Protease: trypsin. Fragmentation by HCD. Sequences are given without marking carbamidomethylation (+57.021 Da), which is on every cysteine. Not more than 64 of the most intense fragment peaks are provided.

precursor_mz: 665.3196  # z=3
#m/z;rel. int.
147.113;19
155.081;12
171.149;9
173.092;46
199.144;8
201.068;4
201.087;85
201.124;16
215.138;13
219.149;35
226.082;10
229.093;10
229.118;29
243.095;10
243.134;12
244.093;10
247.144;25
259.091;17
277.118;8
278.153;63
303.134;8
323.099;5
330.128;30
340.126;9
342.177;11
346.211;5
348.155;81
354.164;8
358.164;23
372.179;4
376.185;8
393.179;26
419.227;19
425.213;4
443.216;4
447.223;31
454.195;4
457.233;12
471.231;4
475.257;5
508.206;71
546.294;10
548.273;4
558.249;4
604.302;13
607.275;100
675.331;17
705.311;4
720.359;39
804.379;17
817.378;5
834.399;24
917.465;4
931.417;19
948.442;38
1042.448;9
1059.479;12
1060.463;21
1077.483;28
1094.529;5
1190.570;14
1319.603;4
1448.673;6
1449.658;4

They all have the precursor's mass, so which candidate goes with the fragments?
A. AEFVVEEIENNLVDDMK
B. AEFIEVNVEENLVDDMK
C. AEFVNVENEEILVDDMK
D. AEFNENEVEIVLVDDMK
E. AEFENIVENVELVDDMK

Option A. The b and y ions that match come to 18 for A, 9 for B, 9 for C, 8 for D and 9 for E.

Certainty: almost certain
Interpreted peaks: [(147.11, "y1"), (171.15, "internal-VV-28"), (173.09, "a2"), (199.14, "internal-VV"), (201.09, "b2"), (201.12, "internal-VE-28"), (215.14, "internal-EI-28"), (219.15, "internal-FV-28"), (226.08, "internal-EN-18"), (229.09, "internal-NN"), (229.12, "internal-VE"), (243.13, "internal-EI"), (244.09, "internal-EN"), (247.14, "internal-FV"), (259.09, "internal-EE"), (277.12, "internal-EF"), (278.15, "y2"), (330.13, "internal-VDD"), (342.18, "internal-NNL"), (346.21, "internal-FVV"), (348.16, "b3"), (376.19, "internal-EFV"), (393.18, "y3"), (419.23, "a4"), (443.22, "internal-LVDD"), (447.22, "b4"), (475.26, "internal-EFVV"), (508.21, "y4"), (546.29, "b5"), (607.28, "y5"), (675.33, "b6"), (720.36, "y6"), (804.38, "b7"), (817.38, "y7-17"), (834.40, "y7"), (917.47, "b8"), (931.42, "y8-17"), (948.44, "y8"), (1059.48, "y9-18"), (1060.46, "y9-17"), (1077.48, "y9"), (1190.57, "y10"), (1319.60, "y11")]